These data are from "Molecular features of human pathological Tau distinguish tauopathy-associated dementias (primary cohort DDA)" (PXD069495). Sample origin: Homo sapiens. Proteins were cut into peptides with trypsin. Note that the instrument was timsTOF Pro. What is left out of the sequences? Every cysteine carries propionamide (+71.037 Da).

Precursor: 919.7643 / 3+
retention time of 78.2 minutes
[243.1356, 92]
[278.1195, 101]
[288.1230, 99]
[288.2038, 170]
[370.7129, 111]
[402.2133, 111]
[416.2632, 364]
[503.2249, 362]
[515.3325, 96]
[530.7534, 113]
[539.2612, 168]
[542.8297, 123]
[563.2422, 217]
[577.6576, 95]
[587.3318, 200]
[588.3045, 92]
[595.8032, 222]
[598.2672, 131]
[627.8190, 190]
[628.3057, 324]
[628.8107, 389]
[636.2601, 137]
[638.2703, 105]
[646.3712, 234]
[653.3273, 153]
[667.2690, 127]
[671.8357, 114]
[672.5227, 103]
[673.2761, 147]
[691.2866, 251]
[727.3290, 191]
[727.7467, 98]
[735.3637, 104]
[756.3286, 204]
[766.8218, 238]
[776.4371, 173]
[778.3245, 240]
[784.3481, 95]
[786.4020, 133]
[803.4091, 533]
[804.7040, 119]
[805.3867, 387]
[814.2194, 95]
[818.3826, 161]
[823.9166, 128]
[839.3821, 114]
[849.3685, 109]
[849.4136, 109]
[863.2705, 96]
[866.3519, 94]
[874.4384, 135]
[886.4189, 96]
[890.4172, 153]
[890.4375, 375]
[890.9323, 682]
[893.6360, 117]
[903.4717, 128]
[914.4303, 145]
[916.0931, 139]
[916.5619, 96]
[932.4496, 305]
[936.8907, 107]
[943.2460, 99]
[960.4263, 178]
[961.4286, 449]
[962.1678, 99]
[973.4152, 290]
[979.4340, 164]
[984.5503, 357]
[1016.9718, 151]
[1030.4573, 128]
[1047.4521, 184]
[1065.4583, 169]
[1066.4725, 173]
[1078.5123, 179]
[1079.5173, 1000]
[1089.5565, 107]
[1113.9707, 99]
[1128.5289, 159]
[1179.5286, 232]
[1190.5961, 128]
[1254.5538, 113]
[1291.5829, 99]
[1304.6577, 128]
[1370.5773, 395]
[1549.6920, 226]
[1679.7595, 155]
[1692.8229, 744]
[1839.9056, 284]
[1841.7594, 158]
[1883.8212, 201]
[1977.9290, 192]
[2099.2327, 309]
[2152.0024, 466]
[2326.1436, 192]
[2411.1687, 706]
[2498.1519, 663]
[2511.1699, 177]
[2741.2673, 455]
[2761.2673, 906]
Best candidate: WTCTQSSISPQYNICEQMVQIR (prob. 0.99)
Modified residues: only the fixed ones
Chemical formula: C117H185N33O38S3
Calculated monoisotopic mass: 2756.2720 Da
Error: -0.4 ppm
Explained intensity: 23%
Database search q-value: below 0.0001
Protein: Cytoplasmic FMR1-interacting protein 2 (CYFIP2, Q96F07)
Taxon: Homo sapiens
Labelled peaks:
* 288.2038 = y2
* 416.2632 = y3
* 515.3325 = y4
* 646.3712 = y5
* 903.4717 = y7
* 539.2612 = y8++
* 1190.5961 = y9
* 595.8032 = y9++
* 1304.6577 = y10
* 1692.8229 = y13
* 890.4375 = y14++
* 691.2866 = b5
* 778.3245 = b6
* 1065.4583 = b9
* 530.7534 = y8-NH3++
* 673.2761 = b5-H2O
* 960.4263 = b8-H2O
* 1047.4521 = b9-H2O
* 1549.6920 = b13-H2O
* 890.9323 = y14++ iso1